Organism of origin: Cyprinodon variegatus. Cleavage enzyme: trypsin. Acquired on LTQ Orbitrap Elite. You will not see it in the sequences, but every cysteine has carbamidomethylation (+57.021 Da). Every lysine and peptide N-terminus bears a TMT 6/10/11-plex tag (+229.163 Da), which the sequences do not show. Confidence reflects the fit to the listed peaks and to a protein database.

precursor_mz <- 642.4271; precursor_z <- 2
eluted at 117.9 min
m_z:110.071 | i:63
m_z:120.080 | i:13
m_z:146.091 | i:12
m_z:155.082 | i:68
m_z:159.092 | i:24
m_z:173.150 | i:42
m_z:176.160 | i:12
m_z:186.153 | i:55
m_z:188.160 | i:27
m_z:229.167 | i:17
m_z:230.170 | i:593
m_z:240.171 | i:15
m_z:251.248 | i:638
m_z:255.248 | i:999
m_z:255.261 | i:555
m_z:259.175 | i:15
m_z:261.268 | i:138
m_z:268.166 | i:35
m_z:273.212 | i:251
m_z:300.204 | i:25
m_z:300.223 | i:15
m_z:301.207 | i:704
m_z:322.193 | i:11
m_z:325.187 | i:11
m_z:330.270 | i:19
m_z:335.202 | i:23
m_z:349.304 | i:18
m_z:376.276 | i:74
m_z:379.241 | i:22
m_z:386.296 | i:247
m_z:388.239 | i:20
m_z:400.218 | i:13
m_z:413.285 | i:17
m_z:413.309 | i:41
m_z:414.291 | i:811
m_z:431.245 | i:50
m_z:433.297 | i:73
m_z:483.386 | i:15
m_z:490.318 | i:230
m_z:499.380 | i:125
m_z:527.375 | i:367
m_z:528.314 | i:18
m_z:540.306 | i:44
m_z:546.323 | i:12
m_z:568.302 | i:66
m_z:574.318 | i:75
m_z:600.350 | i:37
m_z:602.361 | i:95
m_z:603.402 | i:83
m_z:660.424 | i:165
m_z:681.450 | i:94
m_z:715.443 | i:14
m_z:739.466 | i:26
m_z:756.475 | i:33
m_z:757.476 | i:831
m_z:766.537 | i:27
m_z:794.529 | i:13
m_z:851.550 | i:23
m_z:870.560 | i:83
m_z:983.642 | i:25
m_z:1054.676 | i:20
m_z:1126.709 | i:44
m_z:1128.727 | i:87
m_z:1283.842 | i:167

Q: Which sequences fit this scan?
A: ALLPGIGGK
Est. probability: 0.99

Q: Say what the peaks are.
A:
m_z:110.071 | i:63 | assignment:unknown
m_z:120.080 | i:13 | assignment:unknown
m_z:146.091 | i:12 | assignment:unknown
m_z:155.082 | i:68 | assignment:internal-PG
m_z:159.092 | i:24 | assignment:unknown
m_z:173.150 | i:42 | assignment:unknown
m_z:176.160 | i:12 | assignment:unknown
m_z:186.153 | i:55 | assignment:unknown
m_z:188.160 | i:27 | assignment:unknown
m_z:229.167 | i:17 | assignment:unknown
m_z:230.170 | i:593 | assignment:whole tag
m_z:240.171 | i:15 | assignment:unknown
m_z:251.248 | i:638 | assignment:unknown
m_z:255.248 | i:999 | assignment:unknown
m_z:255.261 | i:555 | assignment:unknown
m_z:259.175 | i:15 | assignment:unknown
m_z:261.268 | i:138 | assignment:unknown
m_z:268.166 | i:35 | assignment:internal-LPG
m_z:273.212 | i:251 | assignment:a1
m_z:300.204 | i:25 | assignment:unknown
m_z:300.223 | i:15 | assignment:unknown
m_z:301.207 | i:704 | assignment:b1
m_z:322.193 | i:11 | assignment:unknown
m_z:325.187 | i:11 | assignment:internal-PGIG
m_z:330.270 | i:19 | assignment:unknown
m_z:335.202 | i:23 | assignment:unknown
m_z:349.304 | i:18 | assignment:unknown
m_z:376.276 | i:74 | assignment:y1
m_z:379.241 | i:22 | assignment:y6^2
m_z:386.296 | i:247 | assignment:a2
m_z:388.239 | i:20 | assignment:unknown
m_z:400.218 | i:13 | assignment:unknown
m_z:413.285 | i:17 | assignment:unknown
m_z:413.309 | i:41 | assignment:unknown
m_z:414.291 | i:811 | assignment:b2
m_z:431.245 | i:50 | assignment:unknown
m_z:433.297 | i:73 | assignment:y2
m_z:483.386 | i:15 | assignment:unknown
m_z:490.318 | i:230 | assignment:y3
m_z:499.380 | i:125 | assignment:a3
m_z:527.375 | i:367 | assignment:b3
m_z:528.314 | i:18 | assignment:unknown
m_z:540.306 | i:44 | assignment:unknown
m_z:546.323 | i:12 | assignment:unknown
m_z:568.302 | i:66 | assignment:unknown
m_z:574.318 | i:75 | assignment:unknown
m_z:600.350 | i:37 | assignment:unknown
m_z:602.361 | i:95 | assignment:unknown
m_z:603.402 | i:83 | assignment:y4
m_z:660.424 | i:165 | assignment:y5
m_z:681.450 | i:94 | assignment:b5
m_z:715.443 | i:14 | assignment:unknown
m_z:739.466 | i:26 | assignment:unknown
m_z:756.475 | i:33 | assignment:unknown
m_z:757.476 | i:831 | assignment:y6
m_z:766.537 | i:27 | assignment:a6
m_z:794.529 | i:13 | assignment:b6
m_z:851.550 | i:23 | assignment:b7
m_z:870.560 | i:83 | assignment:y7
m_z:983.642 | i:25 | assignment:y8
m_z:1054.676 | i:20 | assignment:unknown
m_z:1126.709 | i:44 | assignment:unknown
m_z:1128.727 | i:87 | assignment:unknown
m_z:1283.842 | i:167 | assignment:precursor

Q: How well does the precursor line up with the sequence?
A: A theoretical m/z of 642.4262 puts the error at +1.4 ppm.

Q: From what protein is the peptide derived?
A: Glucuronokinase with putative uridyl pyrophosphorylase (A0A3Q2CA97), residues 16 to 24.